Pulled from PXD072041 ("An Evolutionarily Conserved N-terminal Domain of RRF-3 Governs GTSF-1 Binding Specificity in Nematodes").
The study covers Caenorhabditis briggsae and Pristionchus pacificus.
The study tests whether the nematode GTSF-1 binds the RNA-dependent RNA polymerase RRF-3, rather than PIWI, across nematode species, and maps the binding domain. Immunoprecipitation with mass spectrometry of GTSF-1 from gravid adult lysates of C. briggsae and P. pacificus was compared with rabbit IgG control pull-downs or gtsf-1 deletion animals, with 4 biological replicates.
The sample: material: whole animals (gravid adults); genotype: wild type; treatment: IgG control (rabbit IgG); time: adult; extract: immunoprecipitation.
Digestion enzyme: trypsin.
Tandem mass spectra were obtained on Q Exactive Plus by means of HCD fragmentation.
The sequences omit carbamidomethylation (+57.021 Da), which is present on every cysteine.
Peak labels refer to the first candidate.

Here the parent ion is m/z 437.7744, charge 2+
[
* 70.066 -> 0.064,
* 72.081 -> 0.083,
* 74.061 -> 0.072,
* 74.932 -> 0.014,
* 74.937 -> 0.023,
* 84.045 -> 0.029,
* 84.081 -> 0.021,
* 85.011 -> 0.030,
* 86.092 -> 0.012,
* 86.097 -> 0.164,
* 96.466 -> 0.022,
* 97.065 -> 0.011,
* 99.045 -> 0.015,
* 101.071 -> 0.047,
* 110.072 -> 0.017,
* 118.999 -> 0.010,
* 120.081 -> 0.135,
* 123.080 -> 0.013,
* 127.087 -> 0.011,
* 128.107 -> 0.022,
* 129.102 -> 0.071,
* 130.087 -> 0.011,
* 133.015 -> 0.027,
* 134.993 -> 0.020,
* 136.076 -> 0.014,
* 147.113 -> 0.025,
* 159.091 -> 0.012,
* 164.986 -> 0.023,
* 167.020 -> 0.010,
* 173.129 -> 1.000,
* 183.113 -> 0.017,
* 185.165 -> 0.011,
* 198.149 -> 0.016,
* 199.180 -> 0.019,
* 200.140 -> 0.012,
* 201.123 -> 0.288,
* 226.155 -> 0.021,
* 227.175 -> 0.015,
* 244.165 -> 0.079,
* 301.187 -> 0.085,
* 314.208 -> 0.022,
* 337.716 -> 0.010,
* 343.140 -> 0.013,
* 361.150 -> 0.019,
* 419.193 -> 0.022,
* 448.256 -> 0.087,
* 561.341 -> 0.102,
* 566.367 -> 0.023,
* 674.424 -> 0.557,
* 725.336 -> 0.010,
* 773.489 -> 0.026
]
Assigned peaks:
70.066 immonium P
72.081 immonium V
74.061 a(1)
84.081 immonium K-NH3
86.097 immonium L/I
120.081 immonium F
129.102 y(1)-H2O
130.087 y(1)-NH3
147.113 y(1)
173.129 a(2)
183.113 b(2)-H2O
199.180 internal LL-CO
201.123 b(2)
226.155 y(2)-H2O
227.175 internal LL
244.165 y(2)
301.187 y(3)
314.208 b(3)
337.716 y(6)^2+
448.256 y(4)
561.341 y(5)
674.424 y(6)
773.489 y(7)
Possible identities:
1) TVLLFGPK (confidence 0.99)
Modified residues: none | Molecular formula: C43H71N9O10 | Intensity explained: 85% | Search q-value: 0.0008 | Protein: Del-9 (WBGene00095216, A0A2A6CTU1) | Organism: Pristionchus pacificus | Observed mass: 873.534 Da